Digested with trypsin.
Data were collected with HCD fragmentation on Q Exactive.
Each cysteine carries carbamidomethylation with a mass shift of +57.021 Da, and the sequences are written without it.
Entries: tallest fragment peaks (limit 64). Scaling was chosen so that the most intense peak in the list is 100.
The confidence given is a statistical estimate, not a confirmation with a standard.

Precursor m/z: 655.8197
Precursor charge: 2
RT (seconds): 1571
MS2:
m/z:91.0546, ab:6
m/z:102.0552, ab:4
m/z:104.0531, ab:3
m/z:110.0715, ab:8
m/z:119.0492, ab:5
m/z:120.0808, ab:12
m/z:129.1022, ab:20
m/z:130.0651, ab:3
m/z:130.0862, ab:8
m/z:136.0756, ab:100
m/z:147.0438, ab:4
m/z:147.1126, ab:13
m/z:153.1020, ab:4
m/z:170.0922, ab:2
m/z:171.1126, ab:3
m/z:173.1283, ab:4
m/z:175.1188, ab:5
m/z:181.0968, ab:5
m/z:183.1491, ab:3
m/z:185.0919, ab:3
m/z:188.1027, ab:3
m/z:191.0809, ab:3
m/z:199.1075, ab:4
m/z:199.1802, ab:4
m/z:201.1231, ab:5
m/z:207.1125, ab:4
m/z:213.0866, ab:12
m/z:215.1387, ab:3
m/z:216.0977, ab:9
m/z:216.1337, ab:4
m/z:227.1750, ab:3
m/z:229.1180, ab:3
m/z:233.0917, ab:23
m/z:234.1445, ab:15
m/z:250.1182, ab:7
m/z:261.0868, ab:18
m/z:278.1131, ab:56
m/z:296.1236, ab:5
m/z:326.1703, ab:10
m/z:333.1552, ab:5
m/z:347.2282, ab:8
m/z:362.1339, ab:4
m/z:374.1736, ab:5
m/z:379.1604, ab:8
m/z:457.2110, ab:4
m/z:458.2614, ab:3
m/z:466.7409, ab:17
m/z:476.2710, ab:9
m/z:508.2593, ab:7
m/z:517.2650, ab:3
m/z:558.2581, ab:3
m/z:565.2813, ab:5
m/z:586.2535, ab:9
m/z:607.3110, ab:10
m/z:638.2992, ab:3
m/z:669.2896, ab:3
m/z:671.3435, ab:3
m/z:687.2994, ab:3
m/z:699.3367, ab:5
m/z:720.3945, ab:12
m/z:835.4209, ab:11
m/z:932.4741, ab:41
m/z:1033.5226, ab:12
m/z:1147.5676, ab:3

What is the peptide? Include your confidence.
YNTPDLMELSK (prob. 99%)

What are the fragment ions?
mz,ion
136.0756,Imm-Y
278.1131,b2
932.4741,y8
129.1022,y1-H2O
261.0868,b2-NH3
466.7409,y8++
234.1445,y2
147.1126,y1
720.3945,y6
1033.5226,y9
213.0866,int. PD
835.4209,y7
326.1703,int. PDL
607.3110,y5
216.0977,int. NT
476.2710,y4
586.2535,int. PDLME
379.1604,b3
347.2282,y3
130.0862,y1-NH3
508.2593,y9-H2O++
250.1182,a2
699.3367,int. PDLMEL
374.1736,int. LME
201.1231,int. LS
565.2813,y10-H2O++
181.0968,int. TP-H2O
216.1337,y2-H2O
362.1339,b3-NH3
102.0552,Imm-E
173.1283,int. LS-CO
457.2110,int. PDLM
199.1075,int. TP
517.2650,y9++
188.1027,int. NT-CO
171.1126,int. TP-CO
229.1180,int. DL
1147.5676,y10
687.2994,b6-NH3
458.2614,y4-H2O
104.0531,Imm-M
185.0919,int. PD-CO

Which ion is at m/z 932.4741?
What appears at m/z 932.4741 is y8, namely the last 8 residues (PDLMELSK), charge 1+.